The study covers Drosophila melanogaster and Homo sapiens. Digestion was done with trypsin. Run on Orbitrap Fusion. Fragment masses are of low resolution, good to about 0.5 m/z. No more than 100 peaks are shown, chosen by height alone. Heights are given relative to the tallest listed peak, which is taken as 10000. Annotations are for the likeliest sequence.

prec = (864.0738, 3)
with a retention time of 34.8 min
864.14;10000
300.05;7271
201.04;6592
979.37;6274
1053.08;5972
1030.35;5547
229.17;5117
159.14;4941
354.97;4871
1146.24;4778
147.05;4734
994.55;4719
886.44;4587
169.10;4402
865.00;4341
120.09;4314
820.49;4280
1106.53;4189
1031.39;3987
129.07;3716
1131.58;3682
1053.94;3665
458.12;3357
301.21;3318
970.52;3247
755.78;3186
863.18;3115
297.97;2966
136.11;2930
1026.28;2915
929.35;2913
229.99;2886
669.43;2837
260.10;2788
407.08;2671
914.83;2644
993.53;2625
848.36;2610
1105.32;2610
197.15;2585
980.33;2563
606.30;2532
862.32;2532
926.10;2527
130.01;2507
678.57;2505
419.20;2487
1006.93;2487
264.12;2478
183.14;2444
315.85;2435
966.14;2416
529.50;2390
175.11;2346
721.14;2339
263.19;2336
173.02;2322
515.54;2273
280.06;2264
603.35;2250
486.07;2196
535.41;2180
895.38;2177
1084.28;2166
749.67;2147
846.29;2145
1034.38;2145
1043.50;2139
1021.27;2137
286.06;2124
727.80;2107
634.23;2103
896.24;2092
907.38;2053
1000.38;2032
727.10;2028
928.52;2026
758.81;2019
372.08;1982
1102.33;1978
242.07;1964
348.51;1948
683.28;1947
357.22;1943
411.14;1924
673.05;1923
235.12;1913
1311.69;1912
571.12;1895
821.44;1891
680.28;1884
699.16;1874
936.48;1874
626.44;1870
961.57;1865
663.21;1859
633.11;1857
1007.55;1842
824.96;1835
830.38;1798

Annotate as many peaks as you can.
imm(F) (120.09), y1-18 (129.07), y1 (147.05), imm(W) (159.14), a2 (201.04), b2 (229.17), y2-18 (242.07), y2 (260.10), b3 (300.05), y3 (407.08), b4 (486.07), y5 (603.35), b5 (633.11), y12^2 (727.80), y15^2 (886.44), b15^2 (914.83), y16^2 (979.37), b16^2 (994.55), y17^2 (1053.08), y9 (1106.53), y18^2 (1146.24)

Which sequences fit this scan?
{"MPAWFWSAC[+57.0215]PHLEDVC[+57.0215]PVFLK": "99%"}

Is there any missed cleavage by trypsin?
Missed cleavages: none.

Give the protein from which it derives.
Mediator of RNA polymerase II transcription subunit 13 (skd, Q7KTX8, Drosophila melanogaster), residues 2514 to 2534.

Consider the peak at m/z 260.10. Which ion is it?
The signal at m/z 260.10 is annotated y2: the last 2 residues (LK), charge 1+.